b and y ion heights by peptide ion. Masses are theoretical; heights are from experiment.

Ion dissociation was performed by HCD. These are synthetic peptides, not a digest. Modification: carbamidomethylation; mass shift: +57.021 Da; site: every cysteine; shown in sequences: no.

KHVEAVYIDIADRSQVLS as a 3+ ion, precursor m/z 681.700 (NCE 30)
```text
106.050  147 <y1>
110.071  206 <Imm-H>
219.134  265 <y2>
266.161  74 <b2>
318.202  29 <y3>
365.230  59 <b3>
414.224  118 <b7 2+>
470.766  44 <b8 2+>
494.272  44 <b4>
528.280  206 <b9 2+>
565.309  59 <b5>
584.822  74 <b10 2+>
664.378  235 <b6>
799.420  191 <b14 2+>
804.421  132 <y7>
827.441  235 <b7>
863.450  1000 <b15 2+>
875.458  191 <y8>
912.984  941 <b16 2+>
940.525  74 <b8>
958.000  88 <y17 2+>
969.526  103 <b17 2+>
988.542  74 <y9>
1055.552  162 <b9>
1103.569  103 <y10>
```

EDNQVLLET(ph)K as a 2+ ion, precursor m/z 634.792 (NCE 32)
```text
147.113  200 <y1>
245.077  130 <b2>
328.127  150 <y2>
359.120  130 <b3>
457.169  160 <y3>
487.178  220 <b4>
570.253  640 <y4>
586.247  110 <b5>
683.338  1000 <y5>
699.331  40 <b6>
782.406  520 <y6>
1024.507  90 <y8>
```

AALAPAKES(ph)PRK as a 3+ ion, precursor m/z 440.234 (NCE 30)
```text
143.081  270 <b2>
147.113  70 <y1>
256.166  300 <b3>
327.203  60 <b4>
400.267  290 <y3>
412.705  60 <y6 2+>
496.750  1000 <y8 2+>
532.268  350 <y9 2+>
567.265  50 <y4>
588.810  120 <y10 2+>
624.329  40 <y11 2+>
696.308  30 <y5>
824.403  70 <y6>
895.440  70 <y7>
992.492  40 <y8>
```

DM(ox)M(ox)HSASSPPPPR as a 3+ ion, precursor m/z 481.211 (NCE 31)
```text
175.119  40 <y1>
185.116  20 <y3 2+>
233.642  180 <y4 2+>
263.070  10 <b2>
272.172  40 <y2>
282.169  550 <y5 2+>
317.602  20 <b5 2+>
353.120  40 <b6 2+>
369.224  310 <y3>
396.636  20 <b7 2+>
440.152  10 <b8 2+>
466.277  1000 <y4>
547.164  40 <b4>
563.330  430 <y5>
634.196  60 <b5>
650.362  50 <y6>
705.233  110 <b6>
737.394  30 <y7>
792.265  50 <b7>
879.297  80 <b8>
```

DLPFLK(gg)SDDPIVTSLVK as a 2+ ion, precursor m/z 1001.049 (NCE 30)
```text
147.113  50 <y1>
229.118  50 <b2>
246.181  70 <y2>
326.171  170 <b3>
359.265  30 <y3>
446.297  80 <y4>
473.239  190 <b4>
547.345  170 <y5>
586.324  120 <b5>
587.322  30 <y11 2+>
646.413  80 <y6>
708.391  80 <y12 2+>
764.933  190 <y13 2+>
828.461  90 <b6>
838.467  20 <y14 2+>
856.550  320 <y8>
886.993  1000 <y15 2+>
915.493  10 <b7>
943.535  50 <y16 2+>
971.577  90 <y9>
1030.520  10 <b8>
1086.604  140 <y10>
1145.547  30 <b9>
1173.636  500 <y11>
1355.684  10 <b11>
1415.774  240 <y12>
1528.858  80 <y13>
1675.927  20 <y14>
```

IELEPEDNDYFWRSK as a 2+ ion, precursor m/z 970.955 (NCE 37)
```text
234.145  30 <y2>
243.134  1000 <b2>
356.218  150 <b3>
390.246  70 <y3>
485.261  20 <b4>
576.325  100 <y4>
615.781  20 <y9 2+>
680.302  20 <y10 2+>
723.394  110 <y5>
728.828  140 <y11 2+>
886.457  300 <y6>
1001.484  50 <y7>
1115.527  170 <y8>
1230.554  110 <y9>
1359.596  50 <y10>
1456.649  310 <y11>
1585.692  20 <y12>
1698.776  10 <y13>
```